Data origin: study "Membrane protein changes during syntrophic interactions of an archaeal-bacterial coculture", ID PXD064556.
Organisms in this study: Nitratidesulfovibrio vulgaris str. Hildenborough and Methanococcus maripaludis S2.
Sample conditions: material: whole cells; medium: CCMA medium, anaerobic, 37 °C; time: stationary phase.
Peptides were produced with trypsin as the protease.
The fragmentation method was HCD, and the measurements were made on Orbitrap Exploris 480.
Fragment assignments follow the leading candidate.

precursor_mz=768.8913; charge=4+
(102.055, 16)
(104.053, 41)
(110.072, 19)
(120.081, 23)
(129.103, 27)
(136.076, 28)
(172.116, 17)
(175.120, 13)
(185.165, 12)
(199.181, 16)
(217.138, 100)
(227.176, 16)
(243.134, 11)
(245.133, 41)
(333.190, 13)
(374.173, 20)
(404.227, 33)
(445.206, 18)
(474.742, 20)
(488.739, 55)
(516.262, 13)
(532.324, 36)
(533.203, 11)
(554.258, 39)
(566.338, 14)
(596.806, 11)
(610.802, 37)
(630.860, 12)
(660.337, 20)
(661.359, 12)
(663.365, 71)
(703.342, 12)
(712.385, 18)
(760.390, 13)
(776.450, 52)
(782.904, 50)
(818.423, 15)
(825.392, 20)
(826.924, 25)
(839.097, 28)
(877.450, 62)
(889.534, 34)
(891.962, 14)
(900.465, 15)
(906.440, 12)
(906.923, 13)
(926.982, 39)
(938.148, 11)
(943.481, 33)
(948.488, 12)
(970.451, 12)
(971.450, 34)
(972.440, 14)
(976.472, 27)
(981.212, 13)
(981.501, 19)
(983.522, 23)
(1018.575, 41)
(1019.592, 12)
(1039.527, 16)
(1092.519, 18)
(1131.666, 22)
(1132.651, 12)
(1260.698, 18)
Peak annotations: 217.14: a2 | 663.37: y6 | 877.45: y15(2+) | 488.74: b9(2+) | 776.45: y7 | 104.05: imm. M | 245.13: b2 | 1018.58: y9 | 554.26: b10(2+) | 926.98: y16(2+) | 610.80: b11(2+) | 532.32: y5 | 971.45: b17(2+) | 889.53: y8 | 943.48: y25(3+) | 404.23: y4 | 839.10: y22(3+) | 136.08: imm. Y | 976.47: b9 | 826.92: y14(2+) | 983.52: y17(2+) | 1131.67: y10 | 660.34: b12(2+) | 825.39: b15(2+) | 374.17: b3 | 110.07: imm. H | 1260.70: y11 | 1092.52: b19(2+) | 712.39: y12(2+) | 199.18: internal LI-CO | 102.06: imm. E | 227.18: internal LI | 900.47: y24(3+) | 566.34: y10(2+) | 333.19: y3 | 175.12: y1 | 906.92: b16(2+) | 630.86: y11(2+) | 243.13: internal LE
Call: MLEAIHGSHMLVTNDYELELIMKATGR (very high, 99%)
PTMs: none
Theoretical neutral mass: 3071.5242 Da
Precursor error: +3.9 ppm
Matched intensity: 74%
Taxon: Nitratidesulfovibrio vulgaris
Precursor neutral mass: 3071.536 Da
Residues whose order the peaks leave open: M1-L2, A4-I5, H6-H9, N14-D15, T25-G26